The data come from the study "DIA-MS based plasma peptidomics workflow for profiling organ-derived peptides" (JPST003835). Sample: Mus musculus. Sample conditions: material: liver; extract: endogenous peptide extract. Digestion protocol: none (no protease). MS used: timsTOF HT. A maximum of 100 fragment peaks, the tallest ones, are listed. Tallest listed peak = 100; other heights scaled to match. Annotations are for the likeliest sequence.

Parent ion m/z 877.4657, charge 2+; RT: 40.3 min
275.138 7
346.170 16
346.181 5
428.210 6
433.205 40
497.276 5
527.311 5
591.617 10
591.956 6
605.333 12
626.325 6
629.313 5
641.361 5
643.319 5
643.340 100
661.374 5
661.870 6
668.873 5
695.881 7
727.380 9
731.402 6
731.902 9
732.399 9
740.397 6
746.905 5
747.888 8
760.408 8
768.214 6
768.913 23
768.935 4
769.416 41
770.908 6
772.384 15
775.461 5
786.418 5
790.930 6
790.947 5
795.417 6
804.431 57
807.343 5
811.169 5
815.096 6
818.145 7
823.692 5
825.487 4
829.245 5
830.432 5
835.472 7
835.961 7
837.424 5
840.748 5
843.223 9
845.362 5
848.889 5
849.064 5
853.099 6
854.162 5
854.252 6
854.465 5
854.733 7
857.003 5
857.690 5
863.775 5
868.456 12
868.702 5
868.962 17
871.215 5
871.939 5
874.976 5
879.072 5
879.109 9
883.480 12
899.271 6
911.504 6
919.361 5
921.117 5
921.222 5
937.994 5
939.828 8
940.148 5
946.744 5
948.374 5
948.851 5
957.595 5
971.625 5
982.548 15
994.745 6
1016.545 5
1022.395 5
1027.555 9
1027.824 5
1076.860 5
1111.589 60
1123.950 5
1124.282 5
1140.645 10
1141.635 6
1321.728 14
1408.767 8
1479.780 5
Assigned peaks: 275.14 -> y3 | 346.17 -> y4 | 428.21 -> b5 | 433.21 -> y5 | 497.28 -> int. PLSAGA | 626.33 -> y7-17 | 643.34 -> y7 | 661.37 -> b12^2+ | 661.87 -> b12^2+ 13C | 695.88 -> b13-18^2+ | 727.38 -> b7 | 731.40 -> b14-18^2+ | 731.90 -> b14-18^2+ 13C | 732.40 -> b14-18^2+ 13C2 | 740.40 -> b14^2+ | 760.41 -> b15-17^2+ | 768.91 -> b15^2+ | 769.42 -> b15^2+ 13C | 772.38 -> y8 | 795.42 -> b16-18^2+ | 804.43 -> b16^2+ | 868.46 -> precursor-18^2+ | 868.96 -> precursor-17^2+ | 883.48 -> b8 | 982.55 -> b9 | 1027.56 -> y10 | 1111.59 -> b10 | 1140.65 -> y11 | 1321.73 -> b12 | 1408.77 -> b13 | 1479.78 -> b14
Possible identities:
#1 AEGGLWLRVEPLSAGAQ: 0.99
Calculated mass: 1752.9159 Da
Error: +0.5 ppm
Matched intensity: 59%
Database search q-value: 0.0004
Source protein: Cytochrome P450 CYP4F13 (Cyp4f13, Q99N19)
Species: Mus musculus
Order not fixed by the main ion series: A1-L5, P11-L12